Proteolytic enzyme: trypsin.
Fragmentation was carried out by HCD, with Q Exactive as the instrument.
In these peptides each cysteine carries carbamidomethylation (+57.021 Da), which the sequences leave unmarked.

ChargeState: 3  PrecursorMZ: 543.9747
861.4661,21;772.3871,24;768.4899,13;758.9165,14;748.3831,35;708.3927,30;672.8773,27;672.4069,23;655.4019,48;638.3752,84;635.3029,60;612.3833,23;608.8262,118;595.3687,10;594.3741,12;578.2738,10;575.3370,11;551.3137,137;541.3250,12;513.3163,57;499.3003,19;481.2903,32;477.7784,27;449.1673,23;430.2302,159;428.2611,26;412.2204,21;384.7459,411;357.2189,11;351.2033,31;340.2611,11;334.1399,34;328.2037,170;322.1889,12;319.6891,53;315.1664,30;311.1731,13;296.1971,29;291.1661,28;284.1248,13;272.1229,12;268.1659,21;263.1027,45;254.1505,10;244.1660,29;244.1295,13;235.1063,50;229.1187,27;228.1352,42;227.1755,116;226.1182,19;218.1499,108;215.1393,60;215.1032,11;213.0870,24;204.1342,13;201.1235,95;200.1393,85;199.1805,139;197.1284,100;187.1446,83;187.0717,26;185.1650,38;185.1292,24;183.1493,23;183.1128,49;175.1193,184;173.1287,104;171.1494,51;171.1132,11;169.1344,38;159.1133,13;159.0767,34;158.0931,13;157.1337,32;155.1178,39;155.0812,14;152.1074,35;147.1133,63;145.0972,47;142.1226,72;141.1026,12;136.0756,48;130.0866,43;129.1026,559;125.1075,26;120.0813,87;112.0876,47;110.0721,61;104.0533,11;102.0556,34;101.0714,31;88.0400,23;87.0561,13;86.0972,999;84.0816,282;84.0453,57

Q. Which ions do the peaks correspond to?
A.
y1+: 175.1193
y5+: 655.4019
y5++: 328.2037
y6+: 768.4899
y6++: 384.7459
y8++: 477.7784
y9++: 551.3137
y10++: 608.8262
y11++: 672.8773
y12++: 708.3927
y13++: 758.9165
b2+: 215.1393
y1-NH3+: 158.0931
y4-NH3+: 541.3250
y5-NH3+: 638.3752
y5-NH3++: 319.6891
b2-H2O+: 197.1284
b3-H2O+: 268.1659
a2+: 187.1446
int AD-CO: 159.0767
int AD: 187.0717
int AK: 200.1393
int DI-CO: 201.1235
int NL: 228.1352
int DI: 229.1187
int DF-CO: 235.1063
int KD: 244.1295
int DF: 263.1027
int AKD: 315.1664
int DFA: 334.1399
int DFAD: 449.1673
int PNLR: 481.2903
K-NH3 immonium: 84.0816
L/I immonium: 86.0972
N immonium: 87.0561
D immonium: 88.0400
R-NH3 immonium: 112.0876
F immonium: 120.0813

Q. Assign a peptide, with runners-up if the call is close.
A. LTAKDFADIPNLRR [99%]

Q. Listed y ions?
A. y1, y5, y6, y8, y9, y10, y11, y12 and y13.

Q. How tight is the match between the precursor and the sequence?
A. The computed m/z is 543.9739; the error is therefore +1.5 ppm.

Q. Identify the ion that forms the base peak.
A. The signal at m/z 86.0972 is annotated L/I immonium: the immonium ion of leucine or isoleucine.

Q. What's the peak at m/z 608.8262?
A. What appears at m/z 608.8262 is y10++, namely the last 10 residues (DFADIPNLRR), charge 2+.